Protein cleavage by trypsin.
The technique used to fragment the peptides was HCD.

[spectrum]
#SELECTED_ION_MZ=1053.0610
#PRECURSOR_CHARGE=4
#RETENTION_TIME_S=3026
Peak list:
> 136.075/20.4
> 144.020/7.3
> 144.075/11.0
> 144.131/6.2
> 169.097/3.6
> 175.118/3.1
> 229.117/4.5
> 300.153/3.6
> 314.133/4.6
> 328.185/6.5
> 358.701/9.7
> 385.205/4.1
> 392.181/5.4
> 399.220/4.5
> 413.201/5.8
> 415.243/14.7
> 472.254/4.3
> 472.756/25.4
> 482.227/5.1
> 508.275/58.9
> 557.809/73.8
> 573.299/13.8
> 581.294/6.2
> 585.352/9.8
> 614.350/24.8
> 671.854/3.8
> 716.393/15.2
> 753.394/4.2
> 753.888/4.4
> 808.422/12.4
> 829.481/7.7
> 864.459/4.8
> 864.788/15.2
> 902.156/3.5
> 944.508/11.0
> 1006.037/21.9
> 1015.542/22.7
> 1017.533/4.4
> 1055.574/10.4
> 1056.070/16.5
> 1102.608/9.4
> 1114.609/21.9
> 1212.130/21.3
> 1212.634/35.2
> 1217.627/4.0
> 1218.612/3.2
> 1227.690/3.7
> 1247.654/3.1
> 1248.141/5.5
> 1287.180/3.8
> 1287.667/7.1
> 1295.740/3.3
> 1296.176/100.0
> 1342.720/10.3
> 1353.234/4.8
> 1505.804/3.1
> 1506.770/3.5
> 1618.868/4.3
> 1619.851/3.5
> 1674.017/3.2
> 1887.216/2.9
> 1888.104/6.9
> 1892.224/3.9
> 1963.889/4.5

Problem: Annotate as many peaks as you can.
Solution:
175.118 y_1 +R
472.254 y_4 +PAE
573.299 y_5 +T
1102.608 y_8 +GK[TMT6plex]D
1217.627 y_9 +D
808.422 y_13^2+
1006.037 y_17^2+
1055.574 y_18^2+ +V
1212.130 y_21^2+ +PTD
1247.654 y_22^2+ +A
1296.176 y_23^2+ +P
864.459 y_23^3+
902.156 y_24^3+ +L
585.352 b_4
716.393 b_5 +M
829.481 b_6 +L
944.508 b_7 +D
1015.542 b_8 +A
1114.609 b_9 +V
1227.690 b_10 +I
1342.720 b_11 +D
1505.804 b_12 +Y
1618.868 b_13 +L
1287.180 y_23-H2O^2+
1287.667 y_23-NH3^2+
169.097 internal PA
229.117 internal LD
300.153 internal LDA
314.133 internal PTD
328.185 internal VID
392.181 internal IDY
399.220 internal LDAV
413.201 internal PTDV
482.227 internal PAPTD
581.294 internal PAPTDV
136.075 Imm-Y
1056.070 y_18^2+ 13C
1212.634 y_21^2+ 13C

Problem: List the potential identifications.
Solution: [TMT6plex]-GVQAMLDAVIDYLPAPTDVPAINGLLDDGK[TMT6plex]DTPAER
ID confidence: high, 99%

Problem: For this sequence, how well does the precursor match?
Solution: Theory gives m/z 1053.0593; the error is then +1.6 ppm.